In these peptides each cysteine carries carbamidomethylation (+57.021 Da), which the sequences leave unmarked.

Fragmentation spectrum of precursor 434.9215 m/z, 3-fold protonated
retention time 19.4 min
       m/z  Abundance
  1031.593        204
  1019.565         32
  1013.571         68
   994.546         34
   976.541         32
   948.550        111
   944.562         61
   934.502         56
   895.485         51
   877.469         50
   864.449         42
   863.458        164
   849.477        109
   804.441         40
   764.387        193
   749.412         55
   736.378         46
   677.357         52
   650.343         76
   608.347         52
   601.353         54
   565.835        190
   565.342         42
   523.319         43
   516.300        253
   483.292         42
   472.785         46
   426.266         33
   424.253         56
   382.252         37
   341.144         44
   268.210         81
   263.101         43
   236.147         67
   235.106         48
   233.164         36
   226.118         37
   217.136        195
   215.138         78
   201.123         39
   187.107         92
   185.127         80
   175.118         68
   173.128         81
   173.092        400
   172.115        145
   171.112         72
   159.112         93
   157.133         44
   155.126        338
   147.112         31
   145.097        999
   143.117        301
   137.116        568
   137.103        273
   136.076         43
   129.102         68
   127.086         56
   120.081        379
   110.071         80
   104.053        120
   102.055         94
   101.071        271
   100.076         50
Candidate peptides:
1. TAVSGIR(+10.01)PENLK(+8.01) | almost certain
Modifications: a heavy SILAC label on R7 and a heavy SILAC label on K12
Elemental formula: C43[13C]12H97N11[15N]6O18
Theoretical neutral mass: 1301.7422 Da
Cleavages seen: 8 of 11
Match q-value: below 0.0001
Protein: RNA exonuclease 4 (REXO4, Q9GZR2)
Location: 291-302
Organism: Homo sapiens
Neutral mass: 1301.743 Da
Stretches of unproven order: G5-R7, P8-E9
Labelled peaks: immonium E (102.055) | y1-H2O (137.116) | a2 (145.097) | y1 (155.126) | b2 (173.092) | y2 (268.210) | int(PEN) (341.144) | y3 (382.252) | int(SGIR(+10.01)) (424.253) | y8++ (472.785) | y9++ (516.300) | y10++ (565.835) | y11++ (601.353) | y5 (608.347) | y8 (944.562) | y9 (1031.593)

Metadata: The analysed material came from Homo sapiens. Experimental condition: strain: HEK293T; material: nuclear extract pull-down; extract: mononucleosome pull-down, in-gel digest; bait: H2AK119ub1 mononucleosome and unmodified H2A mononucleosome mixed. Cleavage enzyme: trypsin. Fragmentation by HCD; spectra measured on Q Exactive.